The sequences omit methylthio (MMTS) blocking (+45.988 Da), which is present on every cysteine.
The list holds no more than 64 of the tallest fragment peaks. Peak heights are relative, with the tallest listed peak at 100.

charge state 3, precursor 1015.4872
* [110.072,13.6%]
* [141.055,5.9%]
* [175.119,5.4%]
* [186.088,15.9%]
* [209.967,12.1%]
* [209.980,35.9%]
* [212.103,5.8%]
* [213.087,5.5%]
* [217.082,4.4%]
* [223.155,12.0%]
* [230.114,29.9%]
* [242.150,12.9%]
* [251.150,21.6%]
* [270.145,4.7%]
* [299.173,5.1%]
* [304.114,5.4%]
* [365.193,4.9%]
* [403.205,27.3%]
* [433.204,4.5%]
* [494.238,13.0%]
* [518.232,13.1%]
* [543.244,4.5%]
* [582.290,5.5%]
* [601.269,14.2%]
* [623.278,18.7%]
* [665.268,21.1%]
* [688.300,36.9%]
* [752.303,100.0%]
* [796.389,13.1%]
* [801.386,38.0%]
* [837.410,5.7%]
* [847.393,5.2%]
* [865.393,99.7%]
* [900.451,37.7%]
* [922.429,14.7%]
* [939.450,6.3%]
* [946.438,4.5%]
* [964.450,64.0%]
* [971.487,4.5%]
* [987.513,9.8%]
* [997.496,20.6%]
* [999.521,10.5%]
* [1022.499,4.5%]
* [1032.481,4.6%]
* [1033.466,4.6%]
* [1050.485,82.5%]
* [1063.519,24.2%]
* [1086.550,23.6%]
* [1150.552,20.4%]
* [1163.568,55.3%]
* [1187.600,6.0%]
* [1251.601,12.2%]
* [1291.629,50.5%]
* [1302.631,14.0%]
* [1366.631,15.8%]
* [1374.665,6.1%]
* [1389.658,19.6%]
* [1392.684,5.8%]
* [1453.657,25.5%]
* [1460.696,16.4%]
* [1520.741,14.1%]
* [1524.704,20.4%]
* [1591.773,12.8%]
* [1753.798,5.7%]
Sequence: HLNEEELGQLQTQASDTSVVLSM[+15.9949]DNNR
Conf.: 0.90
Mods: oxidation on M23; Elemental formula: C123H202N38O50S; Theoretical neutral mass: 3043.4153 Da; Intensity explained: 82%; From protein: Keratin, type II cytoskeletal 78 (KRT78, Q8N1N4); Location: 248-274; Species: Homo sapiens; Measured neutral mass: 3043.440 Da
What each peak is:
y1	175.12
y3	403.21
y4	518.23
y5	665.27
y6	752.30
y8	964.45
y9	1063.52
y10	1150.55
y11	1251.60
y12	1366.63
y13	1453.66
y14	1524.70
y16	1753.80
b2	251.15
b3	365.19
b4	494.24
b5	623.28
b7++	433.20
b8	922.43
b9	1050.49
b10	1163.57
b10++	582.29
b11	1291.63
b12	1392.68
b13	1520.74
b14	1591.77
b14++	796.39
y5-CH4SO	601.27
y6-CH4SO	688.30
y7-CH4SO	801.39
y8-CH4SO	900.45
y8-H2O	946.44
y9-CH4SO	999.52
y10-CH4SO	1086.55
y11-CH4SO	1187.60
y12-CH4SO	1302.63
y13-CH4SO	1389.66
y14-CH4SO	1460.70
b7-H2O	847.39
b9-H2O	1032.48
b9-NH3	1033.47
b12-H2O	1374.67
a2	223.16
internal GQ	186.09
internal QT-H2O	212.10
internal DT	217.08
internal QT	230.11
internal QL	242.15
internal LGQ	299.17
internal SDT	304.11
immonium H	110.07

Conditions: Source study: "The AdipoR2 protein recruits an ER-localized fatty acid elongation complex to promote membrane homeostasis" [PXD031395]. Species in the dataset: Caenorhabditis elegans and Homo sapiens. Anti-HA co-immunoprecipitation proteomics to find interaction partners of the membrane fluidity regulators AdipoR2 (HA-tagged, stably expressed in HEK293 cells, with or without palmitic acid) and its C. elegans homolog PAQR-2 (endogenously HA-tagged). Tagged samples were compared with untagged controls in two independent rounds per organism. The sample: strain: HEK293; material: cells; genotype: HA::AdipoR2 stable expression; extract: anti-HA immunoprecipitate; method: Q Exactive HF, HCD. Proteolytic enzyme: trypsin. The spectra were recorded with HCD fragmentation.